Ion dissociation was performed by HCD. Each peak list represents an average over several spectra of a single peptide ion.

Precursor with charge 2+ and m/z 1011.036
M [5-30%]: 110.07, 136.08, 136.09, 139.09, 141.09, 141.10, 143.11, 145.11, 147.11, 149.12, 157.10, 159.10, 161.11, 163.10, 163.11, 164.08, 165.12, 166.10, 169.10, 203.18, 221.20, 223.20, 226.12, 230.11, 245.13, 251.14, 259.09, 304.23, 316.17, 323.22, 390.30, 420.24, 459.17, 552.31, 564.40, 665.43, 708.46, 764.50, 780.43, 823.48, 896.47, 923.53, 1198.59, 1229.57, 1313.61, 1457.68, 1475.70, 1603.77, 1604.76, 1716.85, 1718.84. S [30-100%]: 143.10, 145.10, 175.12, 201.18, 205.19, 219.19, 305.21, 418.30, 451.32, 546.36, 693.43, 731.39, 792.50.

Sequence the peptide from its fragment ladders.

The neutral mass calculated from the precursor m/z 1011.036 and charge 2+ is 2020.057 Da.

Reading from the C-terminal end, the y series starts at water plus a proton (19.018):
y1 451.32: +432.30 = K(+304.21)
y2 564.40: +113.08 = L/I
y4 708.46: +144.06 = a gap, perhaps G + S
y5 823.48: +115.02 = D
y? 1229.57: +406.09 = a stretch of undetermined residues
y? 1475.70: +246.13 = a gap, perhaps F + V
y? 1603.77: +128.07 = Q
The gap from the last y ion to the whole peptide (MH+) is 417.29, which corresponds to L/I with the terminal +304.21

From a start of one proton (1.007), the b ions read from the N-terminal end:
b1 418.30: +417.29 = L/I with the terminal +304.21
b2 546.36: +128.06 = Q
b3 693.43: +147.07 = F
b4 792.50: +99.07 = V
b5 923.53: +131.03 = M
b? 1198.59: +275.06 = a stretch of undetermined residues
b? 1313.61: +115.02 = D
b? 1457.68: +144.07 = a gap, perhaps G + S
What remains between the final b ion and the whole peptide (MH+, less water)? 545.37 = a gap, perhaps K(+304.21) + L/I

Sequence with mass gaps: (itraq8)-LQFVM(275.06 Da)D(144.07 Da)LK(itraq8). Any L could be I.

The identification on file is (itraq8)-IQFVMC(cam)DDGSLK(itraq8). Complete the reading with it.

275.06 = C(cam)D (calculated 275.058)
144.07 = GS (calculated 144.053)
Whole peptide: calculated 2020.058 Da, measured 2020.057.

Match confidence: 0.99
Assignments:
* 418.30 = b1
* 451.32 = y1
* 305.21 = tag ion
* 546.36 = b2
* 792.50 = b4
* 693.43 = b3
* 708.46 = y4
* 1229.57 = y8
* 823.48 = y5
* 390.30 = a1
* 923.53 = b5
* 665.43 = a3
* 564.40 = y2
* 1475.70 = y10
* 1313.61 = b8
* 1604.76 = y11 M+1
* 1198.59 = b7
* 764.50 = a4
* 1603.77 = y11
* 1457.68 = b10